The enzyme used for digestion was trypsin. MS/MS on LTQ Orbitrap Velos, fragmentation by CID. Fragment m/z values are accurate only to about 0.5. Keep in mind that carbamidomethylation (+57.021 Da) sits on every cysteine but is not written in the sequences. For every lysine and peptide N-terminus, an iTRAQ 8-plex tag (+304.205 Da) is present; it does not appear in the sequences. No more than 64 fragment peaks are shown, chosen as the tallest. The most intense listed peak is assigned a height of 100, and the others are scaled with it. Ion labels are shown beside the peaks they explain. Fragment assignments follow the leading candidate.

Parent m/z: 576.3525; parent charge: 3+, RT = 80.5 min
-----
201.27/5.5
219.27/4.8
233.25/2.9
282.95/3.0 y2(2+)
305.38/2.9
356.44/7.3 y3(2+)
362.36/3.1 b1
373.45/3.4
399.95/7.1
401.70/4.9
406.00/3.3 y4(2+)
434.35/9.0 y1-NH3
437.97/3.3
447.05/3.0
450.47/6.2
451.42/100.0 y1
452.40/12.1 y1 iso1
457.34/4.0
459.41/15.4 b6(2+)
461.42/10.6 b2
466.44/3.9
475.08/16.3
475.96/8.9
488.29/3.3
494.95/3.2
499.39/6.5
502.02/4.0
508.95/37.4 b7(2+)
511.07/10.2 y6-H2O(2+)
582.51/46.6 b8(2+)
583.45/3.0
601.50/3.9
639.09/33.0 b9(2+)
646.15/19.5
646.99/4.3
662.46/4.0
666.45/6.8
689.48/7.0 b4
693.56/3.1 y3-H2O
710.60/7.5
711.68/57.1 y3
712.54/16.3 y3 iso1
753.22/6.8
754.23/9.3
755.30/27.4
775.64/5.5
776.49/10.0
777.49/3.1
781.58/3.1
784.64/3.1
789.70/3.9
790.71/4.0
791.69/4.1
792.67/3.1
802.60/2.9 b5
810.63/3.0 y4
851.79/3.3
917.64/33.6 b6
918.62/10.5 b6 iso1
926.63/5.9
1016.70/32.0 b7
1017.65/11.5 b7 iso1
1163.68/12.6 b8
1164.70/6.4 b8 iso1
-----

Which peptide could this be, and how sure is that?
#1 GVIDLDVFLK (confidence 0.90)

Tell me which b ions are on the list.
b1, b2, b4, b5, b6, b7, b8 and b9.

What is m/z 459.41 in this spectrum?
The annotation at m/z 459.41 is b6(2+), which stands for the first 6 residues (GVIDLD), charge 2+.

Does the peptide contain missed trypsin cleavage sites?
Zero.

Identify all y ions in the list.
y1, y2, y3 and y4.